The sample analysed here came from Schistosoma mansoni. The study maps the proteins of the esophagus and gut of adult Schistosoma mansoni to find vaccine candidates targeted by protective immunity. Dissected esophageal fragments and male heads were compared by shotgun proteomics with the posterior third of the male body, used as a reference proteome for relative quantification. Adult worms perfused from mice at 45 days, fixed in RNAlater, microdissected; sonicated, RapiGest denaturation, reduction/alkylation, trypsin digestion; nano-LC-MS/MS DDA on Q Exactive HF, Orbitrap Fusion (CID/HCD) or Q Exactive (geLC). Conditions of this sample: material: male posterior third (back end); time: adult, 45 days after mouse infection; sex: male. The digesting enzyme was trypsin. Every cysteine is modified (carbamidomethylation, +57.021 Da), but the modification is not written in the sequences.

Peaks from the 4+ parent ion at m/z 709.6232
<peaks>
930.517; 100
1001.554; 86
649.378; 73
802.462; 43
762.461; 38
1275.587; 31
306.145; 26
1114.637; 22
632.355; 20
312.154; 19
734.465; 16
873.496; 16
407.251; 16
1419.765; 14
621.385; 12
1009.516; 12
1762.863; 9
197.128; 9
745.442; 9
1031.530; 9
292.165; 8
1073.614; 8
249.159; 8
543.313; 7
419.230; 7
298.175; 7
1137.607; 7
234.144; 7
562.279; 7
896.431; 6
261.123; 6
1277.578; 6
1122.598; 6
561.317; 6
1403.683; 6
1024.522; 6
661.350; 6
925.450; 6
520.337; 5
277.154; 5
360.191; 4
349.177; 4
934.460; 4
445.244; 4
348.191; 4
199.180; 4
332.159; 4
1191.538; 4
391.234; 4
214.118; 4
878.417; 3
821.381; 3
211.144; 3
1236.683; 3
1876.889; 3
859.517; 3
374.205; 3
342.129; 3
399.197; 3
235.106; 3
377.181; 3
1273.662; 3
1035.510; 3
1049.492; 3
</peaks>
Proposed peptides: {"RLHLEIPVDPVYKPEDLCVNVDSK": "secure, 99%"}
Modified residues: only the fixed ones
Formula: C126H203N33O39S
Mass error: +0.0 ppm
From protein: Major egg antigen (A0A5K4F2D7)
Precursor neutral mass: 2834.464 Da
Labelled peaks:
y2 234.144
y5 562.279
y6 661.350
y7 821.381
y8 934.460
y9 1049.492
y11 1275.587
y12 1403.683
y15 1762.863
b3 407.251
b4 520.337
b5 649.378
b6 762.461
b7 859.517
b9 1073.614
b19++ 1137.607
b5-NH3 632.355
b6-NH3 745.442
a5 621.385
a6 734.465
internal PVD 312.154
internal PED 342.129
internal PVY 360.191
internal VYK 391.234
Probable co-eluting peptide: AAYLAGAGIACILR (2+), giving b3 306.145, b4 419.230, y4 561.317, y7 802.462, y8 873.496, y9 930.517, y10 1001.554, y11 1114.637